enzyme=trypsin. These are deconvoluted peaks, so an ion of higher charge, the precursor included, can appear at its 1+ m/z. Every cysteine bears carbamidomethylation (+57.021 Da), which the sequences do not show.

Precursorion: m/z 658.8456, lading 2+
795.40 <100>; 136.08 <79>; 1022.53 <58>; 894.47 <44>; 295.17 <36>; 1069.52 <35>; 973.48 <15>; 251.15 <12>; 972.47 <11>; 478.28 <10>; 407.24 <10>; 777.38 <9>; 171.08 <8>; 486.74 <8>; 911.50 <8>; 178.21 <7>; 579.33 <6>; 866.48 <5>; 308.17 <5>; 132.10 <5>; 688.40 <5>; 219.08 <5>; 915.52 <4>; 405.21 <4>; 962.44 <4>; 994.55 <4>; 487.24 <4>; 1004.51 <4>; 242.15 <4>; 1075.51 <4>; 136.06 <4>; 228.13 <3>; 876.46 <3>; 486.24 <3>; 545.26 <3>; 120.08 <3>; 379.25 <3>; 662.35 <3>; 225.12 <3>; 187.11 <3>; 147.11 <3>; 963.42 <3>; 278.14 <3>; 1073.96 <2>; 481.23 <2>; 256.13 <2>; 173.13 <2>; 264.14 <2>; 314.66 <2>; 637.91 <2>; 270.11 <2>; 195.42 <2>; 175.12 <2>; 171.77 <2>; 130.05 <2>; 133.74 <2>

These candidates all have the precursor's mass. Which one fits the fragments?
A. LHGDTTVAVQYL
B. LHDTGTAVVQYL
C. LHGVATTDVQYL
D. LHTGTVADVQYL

Option: C; peptide: LHGVATTDVQYL. b and y ions with a match: 7 for A, 6 for B, 10 for C and 6 for D.

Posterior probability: 0.99
Assignments:
132.10 y1
295.17 y2
251.15 b2
308.17 b3
407.24 b4
478.28 b5
579.33 b6
795.40 b8
894.47 b9
1022.53 b10
405.21 y3-H2O
777.38 b8-H2O
876.46 b9-H2O
1004.51 b10-H2O
379.25 a4
866.48 a9
228.13 internal-VQ
136.08 Y immonium